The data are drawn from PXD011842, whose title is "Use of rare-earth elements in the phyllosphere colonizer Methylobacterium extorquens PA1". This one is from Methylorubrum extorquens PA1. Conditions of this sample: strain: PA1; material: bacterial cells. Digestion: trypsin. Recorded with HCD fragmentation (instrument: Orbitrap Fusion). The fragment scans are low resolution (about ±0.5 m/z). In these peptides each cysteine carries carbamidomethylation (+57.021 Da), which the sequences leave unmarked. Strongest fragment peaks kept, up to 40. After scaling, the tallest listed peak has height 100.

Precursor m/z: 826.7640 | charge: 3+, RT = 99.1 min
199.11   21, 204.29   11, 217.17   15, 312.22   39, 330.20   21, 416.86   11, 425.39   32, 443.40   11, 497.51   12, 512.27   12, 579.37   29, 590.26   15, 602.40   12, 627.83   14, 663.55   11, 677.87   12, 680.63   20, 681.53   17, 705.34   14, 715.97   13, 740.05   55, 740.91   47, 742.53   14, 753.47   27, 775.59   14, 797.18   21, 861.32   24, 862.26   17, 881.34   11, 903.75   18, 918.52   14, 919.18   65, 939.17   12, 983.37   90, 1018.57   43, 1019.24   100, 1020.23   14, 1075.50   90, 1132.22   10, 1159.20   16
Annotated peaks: y4 (579.37), y5 +T (680.63), y12^2+ (740.05), y14^2+ +EL (861.32), y15^2+ +D (918.52), y16^2+ +E (983.37), y17^2+ +A (1018.57), y18^2+ +L (1075.50), b2 +ES (217.17), b3 +I (330.20), b4 +L (443.40), b2-18 (199.11), b3-18 (312.22), b4-18 (425.39)
Peptide call: ESILAEDELPLRFTALTPCFR
Estimated confidence: probable
PTMs: only the fixed ones; Calculated monoisotopic mass: 2477.2624 Da; Intensity explained: 48%; Backbone bonds with an ion: 9 of 20; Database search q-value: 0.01; Protein match: Serine--tRNA ligase (serS, A9VY49); Protein positions: 242-262